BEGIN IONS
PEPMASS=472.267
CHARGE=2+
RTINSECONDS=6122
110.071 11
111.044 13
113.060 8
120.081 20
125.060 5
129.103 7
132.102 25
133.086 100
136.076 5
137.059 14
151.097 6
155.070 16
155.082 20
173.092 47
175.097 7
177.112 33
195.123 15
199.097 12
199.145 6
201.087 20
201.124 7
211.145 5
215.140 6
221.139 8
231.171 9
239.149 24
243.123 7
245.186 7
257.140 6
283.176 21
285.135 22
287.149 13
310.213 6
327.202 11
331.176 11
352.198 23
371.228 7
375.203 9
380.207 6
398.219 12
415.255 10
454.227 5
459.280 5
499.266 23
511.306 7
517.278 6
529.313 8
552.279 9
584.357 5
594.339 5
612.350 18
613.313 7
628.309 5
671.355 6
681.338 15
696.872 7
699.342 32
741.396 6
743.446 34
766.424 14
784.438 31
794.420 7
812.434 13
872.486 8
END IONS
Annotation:
- y1, 132.102
- y2, 245.186
- y4, 529.313
- y6, 743.446
- y7, 872.486
- b2, 201.087
- b5, 552.279
- b6, 699.342
- b7, 812.434
- y4-18, 511.306
- b6-18, 681.338
- b7-18, 794.420
- a2, 173.092
- a6, 671.355
- a7, 784.438
- int(TLH), 352.198
- int(LHF), 398.219
- int(TLHF), 499.266
- imm. H, 110.071
- imm. F, 120.081
Sequence: AETLHFLL
ID confidence: strong
Calculated mass: 942.5175 Da
Intensity explained: 40%
Bonds covered: 6 of 7
Protein: E3 ubiquitin-protein ligase TRIP12 (TRIP12, Q14669)
Protein positions: 695-702
Organism: Homo sapiens
Neutral mass: 942.519 Da
Residues whose order the peaks leave open: T3-L4

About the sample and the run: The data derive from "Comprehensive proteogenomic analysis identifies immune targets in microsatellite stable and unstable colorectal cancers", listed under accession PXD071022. Species of origin: Homo sapiens. Sample details: material: primary tumor tissue (large intestine); clinical group: colorectal adenocarcinoma; extract: HLA class I peptides (W6/32 immunoprecipitation). Proteolytic digestion was not part of the sample preparation. MS used: Orbitrap Ascend.